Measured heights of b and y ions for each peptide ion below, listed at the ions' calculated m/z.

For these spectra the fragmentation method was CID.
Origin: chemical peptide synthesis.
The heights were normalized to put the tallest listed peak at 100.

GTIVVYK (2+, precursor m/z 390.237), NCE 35
147.113 : 2 "y1" | 159.076 : 24 "b2" | 272.160 : 5 "b3" | 310.176 : 12 "y2" | 311.202 : 18 "y5^2" | 361.726 : 3 "y6^2" | 371.229 : 14 "b4" | 409.245 : 21 "y3"
470.297 : 9 "b5" | 508.313 : 53 "y4" | 621.397 : 100 "y5" | 633.361 : 6 "b6"

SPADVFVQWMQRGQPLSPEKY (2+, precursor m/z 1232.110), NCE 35
371.156 : 2 "b4" | 439.219 : 1 "y3" | 470.225 : 3 "b5" | 536.271 : 31 "y4" | 617.293 : 5 "b6" | 623.304 : 19 "y5" | 651.844 : 1 "y11^2" | 716.361 : 5 "b7"
717.364 : 1 "y12^2" | 723.353 : 1 "b12^2" | 736.388 : 1 "y6" | 751.864 : 1 "b13^2" | 810.404 : 1 "y13^2" | 833.440 : 69 "y7" | 844.420 : 4 "b8" | 864.420 : 1 "b15^2"
874.433 : 2 "y14^2" | 920.962 : 1 "b16^2" | 923.967 : 2 "y15^2" | 961.499 : 1 "y8" | 964.478 : 2 "b17^2" | 997.501 : 11 "y16^2" | 1018.520 : 13 "y9" | 1030.499 : 4 "b9"
1047.036 : 75 "y17^2" | 1077.526 : 2 "b19^2" | 1104.549 : 19 "y18^2" | 1140.068 : 15 "y19^2" | 1161.540 : 6 "b10" | 1174.621 : 13 "y10" | 1188.594 : 5 "y20^2" | 1289.598 : 2 "b11"
1302.680 : 9 "y11" | 1433.721 : 18 "y12" | 1445.699 : 17 "b12" | 1502.721 : 7 "b13" | 1619.800 : 20 "y13" | 1630.779 : 100 "b14" | 1727.832 : 2 "b15" | 1747.858 : 16 "y14"
1840.916 : 27 "b16" | 1846.927 : 7 "y15" | 1927.948 : 40 "b17" | 1993.995 : 4 "y16"

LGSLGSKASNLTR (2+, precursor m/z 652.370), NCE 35
258.145 : 14 "b3" | 276.167 : 6 "y2" | 322.192 : 1 "b7^2" | 331.185 : 1 "y6^2" | 371.229 : 2 "b4" | 389.251 : 6 "y3" | 395.233 : 5 "y7^2" | 401.227 : 1 "b9^2"
428.250 : 3 "b5" | 438.749 : 4 "y8^2" | 458.248 : 4 "b10^2" | 467.259 : 16 "y9^2" | 503.294 : 11 "y4" | 514.790 : 3 "b11^2" | 515.282 : 4 "b6" | 523.801 : 40 "y10^2"
565.314 : 3 "b12^2" | 567.317 : 59 "y11^2" | 590.326 : 54 "y5" | 595.828 : 58 "y12^2" | 643.377 : 89 "b7" | 661.363 : 100 "y6" | 714.414 : 14 "b8" | 789.458 : 47 "y7"
801.446 : 4 "b9" | 876.490 : 47 "y8" | 915.489 : 8 "b10" | 933.511 : 97 "y9" | 1028.573 : 6 "b11" | 1046.595 : 6 "y10" | 1129.621 : 7 "b12" | 1133.627 : 2 "y11"
1190.649 : 1 "y12"

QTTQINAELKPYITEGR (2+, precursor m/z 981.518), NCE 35
331.161 : 1 "b3" | 361.183 : 1 "y3" | 459.220 : 1 "b4" | 462.231 : 7 "y4" | 482.267 : 1 "y8^2" | 564.306 : 1 "b10^2" | 572.304 : 1 "b5" | 575.315 : 3 "y5"
603.330 : 1 "y10^2" | 686.347 : 1 "b6" | 694.364 : 1 "b12^2" | 695.870 : 4 "y12^2" | 738.378 : 3 "y6" | 752.412 : 4 "y13^2" | 757.384 : 1 "b7" | 801.430 : 1 "b14^2"
816.441 : 4 "y14^2" | 835.431 : 100 "y7" | 865.952 : 1 "b15^2" | 866.965 : 13 "y15^2" | 886.427 : 4 "b8" | 894.462 : 1 "b16^2" | 917.489 : 4 "y16^2" | 963.526 : 47 "y8"
999.511 : 4 "b9" | 1076.610 : 27 "y9" | 1127.605 : 3 "b10" | 1205.652 : 15 "y10" | 1224.658 : 1 "b11" | 1276.690 : 13 "y11" | 1387.722 : 1 "b12" | 1390.733 : 22 "y12"
1500.806 : 2 "b13" | 1503.817 : 5 "y13" | 1601.853 : 1 "b14" | 1631.875 : 1 "y14" | 1730.896 : 2 "b15" | 1732.923 : 1 "y15" | 1787.917 : 1 "b16"

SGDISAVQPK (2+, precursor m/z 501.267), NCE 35
145.061 : 1 "b2" | 147.113 : 1 "y1" | 244.166 : 19 "y2" | 260.088 : 27 "b3" | 315.184 : 1 "y6^2" | 372.224 : 26 "y3" | 373.172 : 37 "b4" | 460.204 : 14 "b5"
471.293 : 29 "y4" | 531.241 : 14 "b6" | 542.330 : 30 "y5" | 629.362 : 100 "y6" | 630.309 : 46 "b7" | 742.446 : 15 "y7" | 758.368 : 24 "b8" | 855.421 : 1 "b9"
857.473 : 5 "y8" | 914.494 : 1 "y9"

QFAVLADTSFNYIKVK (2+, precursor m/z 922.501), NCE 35
276.134 : 5 "b2" | 347.171 : 12 "b3" | 374.276 : 25 "y3" | 446.240 : 12 "b4" | 487.360 : 12 "y4" | 550.311 : 9 "y9^2" | 559.324 : 15 "b5" | 607.824 : 9 "y10^2"
630.361 : 9 "b6" | 643.343 : 13 "y11^2" | 650.424 : 12 "y5" | 699.885 : 26 "y12^2" | 745.388 : 22 "b7" | 749.419 : 13 "y13^2" | 764.466 : 20 "y6" | 799.914 : 14 "b14^2"
846.436 : 18 "b8" | 849.448 : 51 "b15^2" | 858.472 : 65 "y15^2" | 911.535 : 24 "y7" | 933.468 : 1 "b9" | 998.567 : 29 "y8" | 1099.615 : 77 "y9" | 1194.579 : 6 "b11"
1214.642 : 95 "y10" | 1285.679 : 100 "y11" | 1357.642 : 9 "b12" | 1398.763 : 57 "y12" | 1470.726 : 9 "b13" | 1497.831 : 19 "y13" | 1568.868 : 7 "y14" | 1598.821 : 5 "b14"
1697.890 : 13 "b15" | 1715.937 : 2 "y15"

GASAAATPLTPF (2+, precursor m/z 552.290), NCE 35
166.086 : 3 "y1" | 216.098 : 1 "b3" | 263.139 : 26 "y2" | 287.135 : 1 "b4" | 358.172 : 4 "b5" | 364.187 : 11 "y3" | 429.209 : 51 "b6" | 477.271 : 1 "y4"
530.257 : 80 "b7" | 574.324 : 100 "y5" | 627.310 : 1 "b8" | 675.371 : 85 "y6" | 740.394 : 12 "b9" | 746.408 : 9 "y7" | 817.445 : 2 "y8" | 841.441 : 34 "b10"
888.483 : 1 "y9" | 938.494 : 7 "b11" | 975.515 : 1 "y10"

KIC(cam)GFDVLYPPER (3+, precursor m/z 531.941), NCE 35
175.119 : 1 "y1" | 201.111 : 1 "y3^2" | 242.186 : 1 "b2" | 249.637 : 24 "y4^2" | 304.162 : 1 "y2" | 331.169 : 23 "y5^2" | 361.171 : 1 "b6^2" | 387.711 : 5 "y6^2"
401.214 : 11 "y3" | 402.217 : 3 "b3" | 410.705 : 8 "b7^2" | 437.245 : 2 "y7^2" | 459.238 : 1 "b4" | 467.247 : 40 "b8^2" | 498.267 : 100 "y4" | 548.778 : 72 "b9^2"
596.803 : 1 "y10^2" | 597.305 : 3 "b10^2" | 606.307 : 4 "b5" | 645.831 : 1 "b11^2" | 661.330 : 44 "y5" | 710.352 : 1 "b12^2" | 721.334 : 3 "b6" | 733.361 : 1 "y12^2"
774.414 : 4 "y6" | 820.402 : 36 "b7" | 873.483 : 1 "y7" | 933.486 : 19 "b8" | 988.510 : 1 "y8" | 1096.550 : 8 "b9"

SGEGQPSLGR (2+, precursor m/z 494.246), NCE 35
145.061 : 1 "b2" | 175.119 : 1 "y1" | 232.140 : 5 "y2" | 265.158 : 1 "y5^2" | 274.103 : 7 "b3" | 329.188 : 1 "y6^2" | 331.125 : 3 "b4" | 345.224 : 2 "y3"
357.698 : 1 "y7^2" | 422.220 : 3 "y8^2" | 432.257 : 2 "y4" | 450.730 : 1 "y9^2" | 459.183 : 38 "b5" | 529.309 : 100 "y5" | 556.236 : 1 "b6" | 643.268 : 1 "b7"
657.368 : 5 "y6" | 714.389 : 16 "y7" | 756.352 : 3 "b8" | 813.374 : 1 "b9" | 843.432 : 1 "y8" | 900.453 : 1 "y9"

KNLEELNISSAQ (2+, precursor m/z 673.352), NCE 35
218.114 : 10 "y2" | 243.145 : 1 "b2" | 305.146 : 8 "y3" | 356.229 : 5 "b3" | 364.203 : 1 "b6^2" | 392.178 : 43 "y4" | 421.224 : 1 "b7^2" | 477.766 : 3 "b8^2"
485.272 : 10 "b4" | 505.262 : 17 "y5" | 521.282 : 2 "b9^2" | 564.798 : 2 "b10^2" | 600.317 : 10 "b11^2" | 614.314 : 19 "b5" | 619.305 : 31 "y6" | 727.398 : 41 "b6"
732.389 : 17 "y7" | 841.441 : 22 "b7" | 861.431 : 12 "y8" | 954.525 : 100 "b8" | 990.474 : 4 "y9" | 1041.557 : 28 "b9" | 1103.558 : 2 "y10" | 1128.589 : 21 "b10"
1199.627 : 60 "b11" | 1217.601 : 1 "y11"

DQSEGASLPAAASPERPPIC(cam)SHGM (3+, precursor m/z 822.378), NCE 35
244.093 : 5 "b2" | 296.104 : 3 "y5^2" | 331.125 : 2 "b3" | 344.139 : 2 "y3" | 401.173 : 1 "y7^2" | 431.171 : 2 "y4" | 449.699 : 1 "y8^2" | 460.167 : 5 "b4"
517.189 : 1 "b5" | 588.226 : 7 "b6" | 591.201 : 1 "y5" | 592.271 : 1 "y10^2" | 640.797 : 6 "y11^2" | 675.258 : 6 "b7" | 684.313 : 12 "y12^2" | 704.285 : 3 "y6"
719.832 : 7 "y13^2" | 755.350 : 8 "y14^2" | 784.371 : 7 "b16^2" | 788.342 : 15 "b8" | 790.869 : 20 "y15^2" | 801.338 : 11 "y7" | 839.395 : 83 "y16^2" | 881.424 : 1 "b18^2"
885.395 : 2 "b9" | 895.937 : 26 "y17^2" | 898.391 : 3 "y8" | 937.966 : 1 "b19^2" | 939.453 : 68 "y18^2" | 956.432 : 2 "b10" | 974.972 : 14 "y19^2" | 1003.483 : 100 "y20^2"
1017.981 : 2 "b20^2" | 1027.469 : 2 "b11" | 1054.492 : 1 "y9" | 1061.497 : 3 "b21^2" | 1068.004 : 34 "y21^2" | 1098.506 : 3 "b12" | 1130.027 : 1 "b22^2" | 1158.537 : 1 "b23^2"
1175.549 : 1 "y23^2" | 1183.535 : 1 "y10" | 1185.538 : 2 "b13" | 1280.587 : 1 "y11" | 1282.591 : 1 "b14" | 1367.620 : 1 "y12" | 1438.657 : 1 "y13" | 1567.735 : 1 "b16"